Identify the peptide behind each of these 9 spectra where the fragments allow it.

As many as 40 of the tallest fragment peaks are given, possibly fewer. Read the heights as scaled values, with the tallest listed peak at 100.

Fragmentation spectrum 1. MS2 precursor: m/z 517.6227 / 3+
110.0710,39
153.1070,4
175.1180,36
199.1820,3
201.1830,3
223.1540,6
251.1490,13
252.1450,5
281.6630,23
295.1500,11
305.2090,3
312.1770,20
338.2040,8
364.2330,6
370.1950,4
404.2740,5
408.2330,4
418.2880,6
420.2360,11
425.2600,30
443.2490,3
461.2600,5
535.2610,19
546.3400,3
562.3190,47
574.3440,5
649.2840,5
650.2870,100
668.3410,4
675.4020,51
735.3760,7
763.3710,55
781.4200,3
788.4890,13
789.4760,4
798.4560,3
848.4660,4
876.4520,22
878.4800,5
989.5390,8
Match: not identified

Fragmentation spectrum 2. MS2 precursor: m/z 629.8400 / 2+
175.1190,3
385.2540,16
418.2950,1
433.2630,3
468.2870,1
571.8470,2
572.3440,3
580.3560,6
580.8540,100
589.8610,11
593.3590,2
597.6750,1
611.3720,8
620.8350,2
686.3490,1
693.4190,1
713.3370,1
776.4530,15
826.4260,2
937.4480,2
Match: [+304.2054]-QLFT[+79.9663]PLR
Certainty: 55%
Other candidates: nothing close
Peaks accounted for: 175.1190 (y(1)) | 385.2540 (y(3)) | 433.2630 (b(1)) | 468.2870 (y(4)-H3PO4) | 580.8540 (parent-H3PO4++) | 620.8350 (parent-H2O++) | 693.4190 (b(3)) | 713.3370 (y(5)) | 776.4530 (b(4)-H3PO4) | 826.4260 (y(6))

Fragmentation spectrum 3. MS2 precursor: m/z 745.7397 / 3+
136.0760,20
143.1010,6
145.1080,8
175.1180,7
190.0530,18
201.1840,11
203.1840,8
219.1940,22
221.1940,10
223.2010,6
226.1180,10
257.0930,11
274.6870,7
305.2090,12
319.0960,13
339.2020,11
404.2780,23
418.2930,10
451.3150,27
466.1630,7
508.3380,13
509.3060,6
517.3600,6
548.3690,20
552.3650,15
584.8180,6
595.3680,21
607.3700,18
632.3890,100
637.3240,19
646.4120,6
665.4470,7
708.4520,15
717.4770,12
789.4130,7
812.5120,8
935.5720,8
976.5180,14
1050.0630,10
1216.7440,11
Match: [+42.0106]-M[+15.9949]EFSQPQIPAIGAVISGK[+304.2054]
Certainty: 98%
Other candidates: nothing close
Share of listed intensity explained: 28% | Bond coverage: 9 of 17 | Protein match: Uncharacterized protein (PHATRDRAFT_28743, B7G3C6)
Peaks accounted for: 190.0530 (b(1)) | 305.2090 (whole tag) | 319.0960 (b(2)) | 339.2020 (internal-PQI) | 451.3150 (y(1)) | 466.1630 (b(3)) | 508.3380 (y(2)) | 509.3060 (internal-PAIGAV) | 595.3680 (y(3)) | 708.4520 (y(4)) | 935.5720 (y(7)) | 1216.7440 (y(10))

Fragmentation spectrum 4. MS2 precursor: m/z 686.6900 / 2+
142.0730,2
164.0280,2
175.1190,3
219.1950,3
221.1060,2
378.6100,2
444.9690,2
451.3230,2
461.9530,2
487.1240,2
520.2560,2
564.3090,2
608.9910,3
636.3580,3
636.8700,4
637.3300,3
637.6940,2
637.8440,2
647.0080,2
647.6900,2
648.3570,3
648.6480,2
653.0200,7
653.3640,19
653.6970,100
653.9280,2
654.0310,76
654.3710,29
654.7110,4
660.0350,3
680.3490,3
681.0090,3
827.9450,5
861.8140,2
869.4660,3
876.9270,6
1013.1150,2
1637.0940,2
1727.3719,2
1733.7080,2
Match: no peptide assigned

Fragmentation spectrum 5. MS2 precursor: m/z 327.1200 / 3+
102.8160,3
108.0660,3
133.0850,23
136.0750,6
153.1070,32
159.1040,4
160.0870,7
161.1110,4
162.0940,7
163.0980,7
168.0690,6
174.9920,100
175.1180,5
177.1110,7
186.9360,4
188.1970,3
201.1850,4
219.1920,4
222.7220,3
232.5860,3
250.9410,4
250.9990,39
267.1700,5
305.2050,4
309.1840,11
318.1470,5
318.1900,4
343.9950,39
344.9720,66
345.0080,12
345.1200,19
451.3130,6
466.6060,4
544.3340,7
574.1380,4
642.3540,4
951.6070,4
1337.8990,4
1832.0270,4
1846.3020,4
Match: unassigned

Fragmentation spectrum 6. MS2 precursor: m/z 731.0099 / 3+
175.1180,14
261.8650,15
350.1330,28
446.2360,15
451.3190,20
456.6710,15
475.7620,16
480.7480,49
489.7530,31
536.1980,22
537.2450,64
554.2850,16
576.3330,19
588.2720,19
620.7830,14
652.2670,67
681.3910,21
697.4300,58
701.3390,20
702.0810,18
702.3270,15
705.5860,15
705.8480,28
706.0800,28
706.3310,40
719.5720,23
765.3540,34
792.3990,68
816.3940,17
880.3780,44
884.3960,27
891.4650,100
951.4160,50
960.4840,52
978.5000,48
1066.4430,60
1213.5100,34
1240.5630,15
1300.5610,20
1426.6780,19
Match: [+304.2054]-YGSAHASGSQS[+79.9663]RS[+79.9663]K[+304.2054]
Certainty: 15%
Other candidates: [+304.2054]-YGSAHASGS[+79.9663]QSRS[+79.9663]K[+304.2054] (prob. 10%); [+304.2054]-YGSAHASGS[+79.9663]QS[+79.9663]RSK[+304.2054] (prob. 10%)
The doubt is over which residue is modified.
Peaks accounted for under the best match: 446.2360 (b(6)++) | 451.3190 (y(1)) | 480.7480 (b(7)-H2O++) | 489.7530 (b(7)++) | 705.8480 (y(10)-H3PO4++) | 891.4650 (b(6)) | 960.4840 (b(7)-H2O) | 978.5000 (b(7)) | 1300.5610 (y(8))

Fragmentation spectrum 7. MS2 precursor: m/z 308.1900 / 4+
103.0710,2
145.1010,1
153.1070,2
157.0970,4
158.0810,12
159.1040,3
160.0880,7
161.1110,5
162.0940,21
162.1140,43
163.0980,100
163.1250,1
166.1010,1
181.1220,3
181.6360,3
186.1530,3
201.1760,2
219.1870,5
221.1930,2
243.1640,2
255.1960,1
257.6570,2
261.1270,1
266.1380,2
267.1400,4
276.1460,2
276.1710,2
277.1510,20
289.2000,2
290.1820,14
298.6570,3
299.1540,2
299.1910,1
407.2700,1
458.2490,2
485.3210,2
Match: unknown

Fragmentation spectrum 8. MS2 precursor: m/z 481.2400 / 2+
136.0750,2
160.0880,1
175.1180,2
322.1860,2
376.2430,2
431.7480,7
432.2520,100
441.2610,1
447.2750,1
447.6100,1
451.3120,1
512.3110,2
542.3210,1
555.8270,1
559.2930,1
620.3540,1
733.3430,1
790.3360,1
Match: not identified

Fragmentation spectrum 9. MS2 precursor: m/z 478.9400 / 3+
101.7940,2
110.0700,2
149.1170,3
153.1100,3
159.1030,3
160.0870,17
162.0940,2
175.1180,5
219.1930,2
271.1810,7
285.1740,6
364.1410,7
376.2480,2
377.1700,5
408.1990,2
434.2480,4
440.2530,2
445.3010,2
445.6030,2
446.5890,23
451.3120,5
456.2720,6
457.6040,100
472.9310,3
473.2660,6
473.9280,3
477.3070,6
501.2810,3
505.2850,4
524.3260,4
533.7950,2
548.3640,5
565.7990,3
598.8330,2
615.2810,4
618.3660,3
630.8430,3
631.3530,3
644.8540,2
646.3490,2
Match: [+304.2054]-EALM[+15.9949]EPLRR
Certainty: 50%
Other candidates: nothing close
Peaks accounted for: 175.1180 (y(1)) | 271.1810 (y(4)++) | 434.2480 (b(1)) | 457.6040 (parent-CH4SO+++) | 472.9310 (parent-H2O+++) | 473.2660 (parent-NH3+++) | 501.2810 (y(8)++) | 505.2850 (b(2)) | 524.3260 (y(4)-NH3) | 618.3660 (b(3)) | 630.8430 (b(8)++)

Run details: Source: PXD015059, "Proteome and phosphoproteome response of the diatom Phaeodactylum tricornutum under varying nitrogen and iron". Species of origin: Phaeodactylum tricornutum. The proteins underwent trypsin digestion. Instrument used: LTQ Orbitrap Velos.